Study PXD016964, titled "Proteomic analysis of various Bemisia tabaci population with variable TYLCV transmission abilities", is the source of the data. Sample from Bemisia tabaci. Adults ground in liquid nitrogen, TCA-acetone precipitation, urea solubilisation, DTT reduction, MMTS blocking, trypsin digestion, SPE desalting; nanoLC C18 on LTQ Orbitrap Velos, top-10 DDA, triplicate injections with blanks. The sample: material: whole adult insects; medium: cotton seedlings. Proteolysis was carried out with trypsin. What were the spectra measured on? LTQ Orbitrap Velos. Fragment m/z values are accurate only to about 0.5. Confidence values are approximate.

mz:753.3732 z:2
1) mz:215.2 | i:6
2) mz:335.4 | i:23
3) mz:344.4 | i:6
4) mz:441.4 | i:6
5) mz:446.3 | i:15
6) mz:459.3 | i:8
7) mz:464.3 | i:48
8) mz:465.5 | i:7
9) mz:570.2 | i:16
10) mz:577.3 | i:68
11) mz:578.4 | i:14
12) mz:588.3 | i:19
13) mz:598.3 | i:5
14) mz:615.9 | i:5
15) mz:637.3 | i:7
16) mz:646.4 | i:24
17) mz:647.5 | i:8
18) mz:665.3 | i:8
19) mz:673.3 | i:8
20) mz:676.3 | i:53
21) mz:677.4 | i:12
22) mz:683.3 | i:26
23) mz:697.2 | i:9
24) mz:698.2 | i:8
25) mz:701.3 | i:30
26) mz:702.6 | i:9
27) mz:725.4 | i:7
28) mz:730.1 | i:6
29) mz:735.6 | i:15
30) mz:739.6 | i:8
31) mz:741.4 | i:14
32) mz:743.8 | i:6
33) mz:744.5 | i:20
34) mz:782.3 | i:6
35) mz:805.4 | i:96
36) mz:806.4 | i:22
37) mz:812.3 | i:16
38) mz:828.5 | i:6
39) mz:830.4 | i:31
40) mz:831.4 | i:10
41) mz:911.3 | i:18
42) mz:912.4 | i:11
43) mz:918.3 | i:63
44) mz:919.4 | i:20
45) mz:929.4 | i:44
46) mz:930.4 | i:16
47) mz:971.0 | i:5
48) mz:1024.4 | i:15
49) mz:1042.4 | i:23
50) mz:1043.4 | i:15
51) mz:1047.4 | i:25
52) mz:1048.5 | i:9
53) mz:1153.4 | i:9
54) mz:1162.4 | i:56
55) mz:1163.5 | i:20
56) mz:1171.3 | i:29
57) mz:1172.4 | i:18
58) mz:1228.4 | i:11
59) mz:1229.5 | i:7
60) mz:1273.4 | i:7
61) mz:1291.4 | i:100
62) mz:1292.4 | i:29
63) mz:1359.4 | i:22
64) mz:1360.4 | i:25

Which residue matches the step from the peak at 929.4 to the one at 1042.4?
The difference is 113.0, which corresponds to leucine or isoleucine (L/I), residue mass 113.1.

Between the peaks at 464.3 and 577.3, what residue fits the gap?
Observed 113.0, residue mass 113.1, matched to leucine or isoleucine (L/I).

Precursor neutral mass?
That works out to 1504.732 Da: (m/z − 1.00728) × 2.

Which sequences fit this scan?
TLEDELEVIEGMK
Chance of being right: 99%
Other contenders: -

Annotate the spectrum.
b(2) 215.2; b(4)-H2O 441.4; b(4) 459.3; y(4) 464.3; y(4) M+1 465.5; b(5)-H2O 570.2; y(5) 577.3; y(5) M+1 578.4; b(5) 588.3; y(11)-H2O++ 637.3; y(11)++ 646.4; a(6) 673.3; y(6) 676.3; y(6) M+1 677.4; b(6)-H2O 683.3; b(6) 701.3; precursor-H2O++ 744.5; y(7) 805.4; y(7) M+1 806.4; b(7)-H2O 812.3; b(7) 830.4; b(7) M+1 831.4; b(8)-H2O 911.3; b(8)-H2O M+1 912.4; y(8) 918.3; y(8) M+1 919.4; b(8) 929.4; b(8) M+1 930.4; b(9)-H2O 1024.4; b(9) 1042.4; b(9) M+1 1043.4; y(9) 1047.4; y(9) M+1 1048.5; b(10)-H2O 1153.4; y(10) 1162.4; y(10) M+1 1163.5; b(10) 1171.3; b(10) M+1 1172.4; b(11) 1228.4; b(11) M+1 1229.5; y(11)-H2O 1273.4; y(11) 1291.4; y(11) M+1 1292.4; b(12) 1359.4

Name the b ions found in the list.
b2, b4, b5, b6, b7, b8, b9, b10, b11 and b12.